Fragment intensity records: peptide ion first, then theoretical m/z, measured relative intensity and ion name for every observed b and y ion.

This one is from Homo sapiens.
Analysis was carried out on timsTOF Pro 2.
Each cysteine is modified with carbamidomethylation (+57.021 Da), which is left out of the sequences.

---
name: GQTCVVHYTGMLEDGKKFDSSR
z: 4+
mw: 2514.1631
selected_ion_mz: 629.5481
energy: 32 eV
data:
  - {mz: 349.183, ab: 60, ann: "y3"}
  - {mz: 462.749, ab: 61, ann: "y8++"}
  - {mz: 464.210, ab: 100, ann: "y4"}
  - {mz: 520.262, ab: 64, ann: "y9++"}
  - {mz: 546.234, ab: 19, ann: "b5"}
  - {mz: 611.278, ab: 14, ann: "y5"}
  - {mz: 641.325, ab: 14, ann: "y11++"}
  - {mz: 706.846, ab: 71, ann: "y12++"}
  - {mz: 735.356, ab: 42, ann: "y13++"}
  - {mz: 739.373, ab: 69, ann: "y6"}
  - {mz: 782.361, ab: 33, ann: "b7"}
  - {mz: 785.880, ab: 50, ann: "y14++"}
  - {mz: 867.412, ab: 92, ann: "y15++"}
  - {mz: 924.490, ab: 68, ann: "y8"}
  - {mz: 935.941, ab: 33, ann: "y16++"}
  - {mz: 985.475, ab: 57, ann: "y17++"}
  - {mz: 1039.517, ab: 33, ann: "y9"}
  - {mz: 1168.559, ab: 18, ann: "y10"}
  - {mz: 1234.534, ab: 33, ann: "b11"}
  - {mz: 1281.643, ab: 33, ann: "y11"}

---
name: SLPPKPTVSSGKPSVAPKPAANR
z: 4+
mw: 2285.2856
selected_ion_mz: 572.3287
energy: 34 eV
data:
  - {mz: 431.236, ab: 83, ann: "y4"}
  - {mz: 528.289, ab: 24, ann: "y5"}
  - {mz: 554.317, ab: 50, ann: "y11++"}
  - {mz: 682.383, ab: 100, ann: "b14++"}
  - {mz: 753.437, ab: 98, ann: "y7"}
  - {mz: 928.536, ab: 22, ann: "b19++"}
  - {mz: 1107.627, ab: 72, ann: "y11"}

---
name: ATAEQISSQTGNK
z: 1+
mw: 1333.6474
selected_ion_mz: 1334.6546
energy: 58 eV
data:
  - {mz: 547.283, ab: 75, ann: "y5"}
  - {mz: 614.314, ab: 84, ann: "b6"}
  - {mz: 721.348, ab: 31, ann: "y7"}
  - {mz: 788.378, ab: 100, ann: "b8"}
  - {mz: 1074.506, ab: 97, ann: "b11"}
  - {mz: 1162.570, ab: 38, ann: "y11"}
  - {mz: 1188.549, ab: 81, ann: "b12"}

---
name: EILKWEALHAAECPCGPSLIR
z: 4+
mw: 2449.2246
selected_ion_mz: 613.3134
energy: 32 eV
data:
  - {mz: 243.134, ab: 100, ann: "b2"}
  - {mz: 288.203, ab: 73, ann: "y2"}
  - {mz: 401.287, ab: 13, ann: "y3"}
  - {mz: 450.242, ab: 11, ann: "y8++"}
  - {mz: 488.319, ab: 48, ann: "y4"}
  - {mz: 560.811, ab: 76, ann: "b9++"}
  - {mz: 585.372, ab: 40, ann: "y5"}
  - {mz: 596.330, ab: 25, ann: "b10++"}
  - {mz: 631.848, ab: 50, ann: "b11++"}
  - {mz: 642.393, ab: 70, ann: "y6"}
  - {mz: 696.370, ab: 50, ann: "b12++"}
  - {mz: 802.424, ab: 45, ann: "y7"}
  - {mz: 899.477, ab: 30, ann: "y8"}
  - {mz: 983.556, ab: 62, ann: "b8"}
  - {mz: 983.967, ab: 13, ann: "y17++"}
  - {mz: 1059.507, ab: 11, ann: "y9"}

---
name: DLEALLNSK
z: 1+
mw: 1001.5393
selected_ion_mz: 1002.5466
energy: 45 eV
data:
  - {mz: 348.188, ab: 40, ann: "y3"}
  - {mz: 358.161, ab: 14, ann: "b3"}
  - {mz: 429.198, ab: 91, ann: "b4"}
  - {mz: 461.272, ab: 69, ann: "y4"}
  - {mz: 542.282, ab: 99, ann: "b5"}
  - {mz: 574.356, ab: 53, ann: "y5"}
  - {mz: 645.393, ab: 77, ann: "y6"}
  - {mz: 655.366, ab: 83, ann: "b6"}
  - {mz: 769.409, ab: 16, ann: "b7"}
  - {mz: 774.436, ab: 100, ann: "y7"}
  - {mz: 856.441, ab: 14, ann: "b8"}
  - {mz: 887.520, ab: 31, ann: "y8"}